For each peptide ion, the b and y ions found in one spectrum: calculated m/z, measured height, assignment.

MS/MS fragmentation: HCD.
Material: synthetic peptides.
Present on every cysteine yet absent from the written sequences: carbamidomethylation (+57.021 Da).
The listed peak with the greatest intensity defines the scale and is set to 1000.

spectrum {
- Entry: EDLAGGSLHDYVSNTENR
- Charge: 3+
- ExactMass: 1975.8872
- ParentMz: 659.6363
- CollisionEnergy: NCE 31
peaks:
Mz 175.119; h 120; ion y(1)
Mz 245.077; h 590; ion b(2)
Mz 289.162; h 180; ion y(2)
Mz 358.161; h 190; ion b(3)
Mz 418.204; h 80; ion y(3)
Mz 429.198; h 10; ion b(4)
Mz 519.252; h 120; ion y(4)
Mz 549.247; h 20; ion y(9)^2
Mz 617.776; h 410; ion y(10)^2
Mz 633.295; h 150; ion y(5)
Mz 674.318; h 70; ion y(11)^2
Mz 717.834; h 60; ion y(12)^2
Mz 720.327; h 630; ion y(6)
Mz 746.345; h 180; ion y(13)^2
Mz 774.856; h 1000; ion y(14)^2
Mz 810.374; h 780; ion y(15)^2
Mz 819.396; h 230; ion y(7)
Mz 866.916; h 190; ion y(16)^2
Mz 924.430; h 40; ion y(17)^2
Mz 982.459; h 280; ion y(8)
Mz 1097.486; h 390; ion y(9)
Mz 1158.506; h 20; ion b(11)
Mz 1234.545; h 180; ion y(10)
}

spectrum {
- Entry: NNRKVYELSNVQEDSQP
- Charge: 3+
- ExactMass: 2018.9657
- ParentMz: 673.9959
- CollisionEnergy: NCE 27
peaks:
Mz 116.071; h 1000; ion y(1)
Mz 229.093; h 20; ion b(2)
Mz 244.129; h 30; ion y(2)
Mz 509.277; h 50; ion b(8)^2
Mz 513.289; h 20; ion b(4)
Mz 552.793; h 30; ion b(9)^2
Mz 609.815; h 300; ion b(10)^2
Mz 612.358; h 70; ion b(5)
Mz 659.349; h 520; ion b(11)^2
Mz 723.378; h 580; ion b(12)^2
Mz 775.421; h 30; ion b(6)
Mz 787.900; h 260; ion b(13)^2
Mz 845.413; h 560; ion b(14)^2
Mz 888.929; h 310; ion b(15)^2
Mz 904.464; h 60; ion b(7)
Mz 952.958; h 700; ion b(16)^2
Mz 953.469; h 790; ion y(16)^2
Mz 1017.548; h 50; ion b(8)
Mz 1104.580; h 20; ion b(9)
Mz 1218.623; h 20; ion b(10)
Mz 1317.691; h 50; ion b(11)
Mz 1445.750; h 20; ion b(12)
}

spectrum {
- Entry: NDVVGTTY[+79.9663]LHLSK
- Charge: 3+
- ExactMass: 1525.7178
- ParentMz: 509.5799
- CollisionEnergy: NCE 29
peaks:
Mz 147.113; h 310; ion y(1)
Mz 230.077; h 1000; ion b(2)
Mz 234.145; h 380; ion y(2)
Mz 329.146; h 830; ion b(3)
Mz 347.229; h 180; ion y(3)
Mz 471.228; h 230; ion y(7)^2
Mz 484.288; h 220; ion y(4)
Mz 521.752; h 350; ion y(8)^2
Mz 550.263; h 750; ion y(9)^2
Mz 597.372; h 250; ion y(5)
Mz 599.797; h 460; ion y(10)^2
Mz 649.331; h 80; ion y(11)^2
Mz 840.402; h 370; ion y(6)
Mz 941.449; h 390; ion y(7)
Mz 1042.497; h 70; ion y(8)
Mz 1099.518; h 570; ion y(9)
}

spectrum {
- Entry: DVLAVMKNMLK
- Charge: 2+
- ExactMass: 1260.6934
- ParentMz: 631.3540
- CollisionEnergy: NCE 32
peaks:
Mz 147.113; h 230; ion y(1)
Mz 215.103; h 1000; ion b(2)
Mz 260.197; h 100; ion y(2)
Mz 328.187; h 680; ion b(3)
Mz 382.712; h 40; ion y(6)^2
Mz 391.237; h 50; ion y(3)
Mz 399.224; h 500; ion b(4)
Mz 432.246; h 180; ion y(7)^2
Mz 436.239; h 20; ion b(8)^2
Mz 467.764; h 360; ion y(8)^2
Mz 498.292; h 130; ion b(5)
Mz 505.280; h 190; ion y(4)
Mz 524.306; h 680; ion y(9)^2
Mz 573.841; h 70; ion y(10)^2
Mz 629.333; h 30; ion b(6)
Mz 633.375; h 260; ion y(5)
Mz 757.428; h 20; ion b(7)
Mz 764.416; h 720; ion y(6)
Mz 863.484; h 740; ion y(7)
Mz 871.471; h 120; ion b(8)
Mz 934.521; h 870; ion y(8)
Mz 1002.511; h 110; ion b(9)
Mz 1047.605; h 410; ion y(9)
Mz 1115.595; h 40; ion b(10)
}

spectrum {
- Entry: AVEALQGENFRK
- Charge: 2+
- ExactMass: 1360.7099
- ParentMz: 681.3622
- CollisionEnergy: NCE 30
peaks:
Mz 147.113; h 60; ion y(1)
Mz 171.113; h 550; ion b(2)
Mz 300.155; h 480; ion b(3)
Mz 303.214; h 50; ion y(2)
Mz 371.193; h 640; ion b(4)
Mz 439.728; h 60; ion y(7)^2
Mz 450.282; h 40; ion y(3)
Mz 484.277; h 190; ion b(5)
Mz 496.270; h 150; ion y(8)^2
Mz 531.788; h 330; ion y(9)^2
Mz 564.325; h 150; ion y(4)
Mz 596.309; h 590; ion y(10)^2
Mz 612.335; h 40; ion b(6)
Mz 645.844; h 110; ion y(11)^2
Mz 693.368; h 90; ion y(5)
Mz 750.389; h 980; ion y(6)
Mz 878.448; h 1000; ion y(7)
Mz 991.532; h 450; ion y(8)
Mz 1062.569; h 350; ion y(9)
Mz 1191.612; h 360; ion y(10)
Mz 1215.612; h 30; ion b(11)
}

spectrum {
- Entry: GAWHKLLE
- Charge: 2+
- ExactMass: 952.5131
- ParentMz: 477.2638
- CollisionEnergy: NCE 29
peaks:
Mz 129.066; h 270; ion b(2)
Mz 148.060; h 900; ion y(1)
Mz 261.145; h 440; ion y(2)
Mz 320.195; h 240; ion y(5)^2
Mz 347.195; h 300; ion b(6)^2
Mz 403.737; h 770; ion b(7)^2
Mz 413.235; h 1000; ion y(6)^2
Mz 448.753; h 210; ion y(7)^2
Mz 452.204; h 160; ion b(4)
Mz 502.324; h 530; ion y(4)
Mz 580.299; h 300; ion b(5)
Mz 639.382; h 990; ion y(5)
Mz 825.462; h 270; ion y(6)
}

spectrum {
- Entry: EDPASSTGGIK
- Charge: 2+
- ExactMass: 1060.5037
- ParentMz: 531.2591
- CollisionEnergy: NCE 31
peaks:
Mz 147.113; h 30; ion y(1)
Mz 245.077; h 70; ion b(2)
Mz 374.240; h 20; ion y(4)
Mz 409.224; h 1000; ion y(9)^2
Mz 466.738; h 20; ion y(10)^2
Mz 475.287; h 50; ion y(5)
Mz 562.320; h 110; ion y(6)
Mz 649.352; h 400; ion y(7)
Mz 720.389; h 220; ion y(8)
Mz 817.441; h 230; ion y(9)
}